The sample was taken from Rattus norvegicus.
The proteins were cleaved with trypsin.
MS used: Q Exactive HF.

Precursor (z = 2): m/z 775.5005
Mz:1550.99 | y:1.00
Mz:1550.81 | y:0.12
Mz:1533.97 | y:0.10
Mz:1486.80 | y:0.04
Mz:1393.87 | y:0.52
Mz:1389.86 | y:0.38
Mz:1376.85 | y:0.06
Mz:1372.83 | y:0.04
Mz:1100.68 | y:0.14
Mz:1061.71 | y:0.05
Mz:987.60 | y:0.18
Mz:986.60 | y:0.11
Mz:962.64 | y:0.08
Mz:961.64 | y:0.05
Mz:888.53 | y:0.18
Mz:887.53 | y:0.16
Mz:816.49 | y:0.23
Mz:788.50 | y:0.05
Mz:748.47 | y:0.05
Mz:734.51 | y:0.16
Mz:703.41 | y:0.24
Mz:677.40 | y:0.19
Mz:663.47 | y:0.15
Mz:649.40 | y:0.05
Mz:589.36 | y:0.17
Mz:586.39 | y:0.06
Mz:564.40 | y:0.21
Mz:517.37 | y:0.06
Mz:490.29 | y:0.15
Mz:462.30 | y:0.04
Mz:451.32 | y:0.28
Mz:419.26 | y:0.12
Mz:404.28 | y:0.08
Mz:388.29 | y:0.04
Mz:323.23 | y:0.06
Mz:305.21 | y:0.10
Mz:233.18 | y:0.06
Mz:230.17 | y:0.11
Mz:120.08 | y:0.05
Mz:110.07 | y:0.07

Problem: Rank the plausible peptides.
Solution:
  [TMTpro]-NAVNLAVLK[TMTpro] - 99%

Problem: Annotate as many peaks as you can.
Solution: 451.32 = y1, 703.41 = b4, 816.49 = b5, 564.40 = y2, 888.53 = b6 M+1, 589.36 = b3, 887.53 = b6, 734.51 = y4, 490.29 = b2, 663.47 = y3, 419.26 = b1, 986.60 = b7, 305.21 = tag ion, 961.64 = y6, 788.50 = a5, 462.30 = a2

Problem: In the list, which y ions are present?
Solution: y1, y2, y3, y4 and y6.